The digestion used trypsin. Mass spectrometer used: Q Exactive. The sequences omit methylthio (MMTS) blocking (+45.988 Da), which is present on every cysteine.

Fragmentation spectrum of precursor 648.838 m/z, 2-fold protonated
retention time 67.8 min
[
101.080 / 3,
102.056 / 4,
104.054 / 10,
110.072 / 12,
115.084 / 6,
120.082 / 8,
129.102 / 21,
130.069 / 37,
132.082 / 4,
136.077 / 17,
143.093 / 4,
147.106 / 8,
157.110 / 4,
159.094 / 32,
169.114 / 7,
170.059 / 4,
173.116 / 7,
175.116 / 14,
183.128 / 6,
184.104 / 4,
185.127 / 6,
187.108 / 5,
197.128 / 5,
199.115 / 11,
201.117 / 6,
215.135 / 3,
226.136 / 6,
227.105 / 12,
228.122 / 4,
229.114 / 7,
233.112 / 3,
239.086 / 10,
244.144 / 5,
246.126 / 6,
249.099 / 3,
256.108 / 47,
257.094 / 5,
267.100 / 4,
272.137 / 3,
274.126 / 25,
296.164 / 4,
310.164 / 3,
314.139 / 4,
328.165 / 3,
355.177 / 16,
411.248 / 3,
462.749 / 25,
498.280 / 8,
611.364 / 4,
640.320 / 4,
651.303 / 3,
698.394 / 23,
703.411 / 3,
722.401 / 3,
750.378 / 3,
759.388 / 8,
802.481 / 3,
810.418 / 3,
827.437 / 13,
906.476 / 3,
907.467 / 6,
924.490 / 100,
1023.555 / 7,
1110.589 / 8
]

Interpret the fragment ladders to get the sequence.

Given a precursor m/z of 648.838 and a charge of 2+, the neutral mass equals 1295.661 Da.

From the C-terminus, the y series, with water plus one proton (19.018) as its origin:
y1 175.116: +156.098 = R
y3 411.248: +236.132 = tentatively H + V, order unknown
y4 498.280: +87.032 = S
y5 611.364: +113.084 = L/I
y6 698.394: +87.030 = S
y7 827.437: +129.043 = E
y8 924.490: +97.053 = P
y9 1023.555: +99.065 = V
y10 1110.589: +87.034 = S
Last y ion to MH+: 186.08 = W

The steps fix WSVPESLS[236.132]R, where a mass stands for residues that they leave open. Read L as L or I.

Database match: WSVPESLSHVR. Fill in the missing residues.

236.132: HV, 236.127 by calculation
The peptide's calculated mass is 1295.662 Da.

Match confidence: 99%
Peak identities: 175.116 = y1+; 411.248 = y3+; 498.280 = y4+; 611.364 = y5+; 698.394 = y6+; 827.437 = y7+; 924.490 = y8+; 462.749 = y8++; 1023.555 = y9+; 1110.589 = y10+; 157.110 = y1-H2O+; 810.418 = y7-NH3+; 906.476 = y8-H2O+; 907.467 = y8-NH3+; 256.108 = b2-H2O+; 355.177 = b3-H2O+; 246.126 = a2+; 640.320 = prec-NH3++; 187.108 = internal SV; 197.128 = internal VP; 102.056 = immonium E; 110.072 = immonium H; 159.094 = immonium W